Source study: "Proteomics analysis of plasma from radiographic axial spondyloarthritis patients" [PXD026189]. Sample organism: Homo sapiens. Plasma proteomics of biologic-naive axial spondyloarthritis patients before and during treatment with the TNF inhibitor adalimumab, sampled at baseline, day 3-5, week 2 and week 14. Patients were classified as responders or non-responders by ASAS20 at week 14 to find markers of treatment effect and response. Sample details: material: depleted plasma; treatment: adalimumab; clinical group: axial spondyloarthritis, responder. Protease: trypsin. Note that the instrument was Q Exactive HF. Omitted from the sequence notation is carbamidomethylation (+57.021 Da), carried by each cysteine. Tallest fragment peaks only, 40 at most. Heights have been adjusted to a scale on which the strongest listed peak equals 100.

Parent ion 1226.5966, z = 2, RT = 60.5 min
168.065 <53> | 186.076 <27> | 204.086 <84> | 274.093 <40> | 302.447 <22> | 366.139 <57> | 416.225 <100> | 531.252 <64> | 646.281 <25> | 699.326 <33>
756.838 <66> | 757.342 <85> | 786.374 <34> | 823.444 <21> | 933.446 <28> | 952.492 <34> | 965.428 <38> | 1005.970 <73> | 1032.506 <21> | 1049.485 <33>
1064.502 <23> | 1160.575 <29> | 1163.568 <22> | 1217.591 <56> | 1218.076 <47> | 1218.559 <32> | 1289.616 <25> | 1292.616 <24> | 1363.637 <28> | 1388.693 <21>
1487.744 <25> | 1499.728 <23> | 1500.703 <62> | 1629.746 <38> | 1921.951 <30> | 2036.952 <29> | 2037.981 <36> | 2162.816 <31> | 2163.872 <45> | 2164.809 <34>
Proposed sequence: ALGISPFHEHAEVVFTAN[Deamidated]DSGPR, probability 99%
Mods: deamidation on N18 | Elemental formula: C109H162N30O35 | Backbone bonds with an ion: 12 of 22 | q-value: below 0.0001 | From protein: Transthyretin (TTR, P02766) | Organism: Homo sapiens | Neutral mass: 2451.179 Da
Interpreted peaks:
y4 416.225
y5 531.252
y6 646.281
b8 823.444
b9 952.492
y9 965.428
y18 2+ 1005.970
y19 2+ 1049.485
y10 1064.502
b11 1160.575
y11 1163.568
precursor-H2O 2+ 1217.591
precursor-NH3 2+ 1218.076
b12 1289.616
y12 1292.616
y13 1363.637
b13 1388.693
b14 1487.744
y14 1500.703
y15 1629.746
b18 1921.951
b19 2036.952